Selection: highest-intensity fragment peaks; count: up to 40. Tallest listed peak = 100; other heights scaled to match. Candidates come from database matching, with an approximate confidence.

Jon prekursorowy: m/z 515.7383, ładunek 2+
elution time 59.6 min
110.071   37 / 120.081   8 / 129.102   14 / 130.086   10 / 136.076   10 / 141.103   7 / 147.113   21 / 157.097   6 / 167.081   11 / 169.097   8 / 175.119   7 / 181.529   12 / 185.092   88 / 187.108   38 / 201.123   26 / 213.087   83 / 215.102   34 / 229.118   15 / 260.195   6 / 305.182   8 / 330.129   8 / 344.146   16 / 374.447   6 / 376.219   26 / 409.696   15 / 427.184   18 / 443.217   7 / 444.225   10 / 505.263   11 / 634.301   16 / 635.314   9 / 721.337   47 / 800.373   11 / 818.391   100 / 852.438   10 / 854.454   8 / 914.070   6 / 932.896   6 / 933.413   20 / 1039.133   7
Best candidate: PDPSEEAGTK
Confidence: 99%
Modifications: none; Chemical formula: C42H67N11O19; Calculated monoisotopic mass: 1029.4615 Da; Protein's organism: Mus musculus; Precursor neutral mass: 1029.462 Da
Peak labels: y1 (147.113) | y3 (305.182) | y4 (376.219) | y5 (505.263) | y6 (634.301) | y7 (721.337) | y8 (818.391) | y8(2+) (409.696) | y9 (933.413) | b2 (213.087) | y1-H2O (129.102) | y1-NH3 (130.086) | y8-H2O (800.373) | a2 (185.092) | int EEA (330.129)

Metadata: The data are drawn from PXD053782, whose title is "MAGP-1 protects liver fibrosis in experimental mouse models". The sample originates from Mus musculus. Sample conditions: material: liver extracellular matrix scaffold; genotype: wild type (Mfap2+/+ littermate); treatment: carbon tetrachloride (CCl4) injection; time: 8 weeks of CCl4; extract: decellularized insoluble matrix, in-solution digest. Proteins were cut into peptides with trypsin. Spectra were acquired by HCD fragmentation; the instrument was LTQ Orbitrap Elite.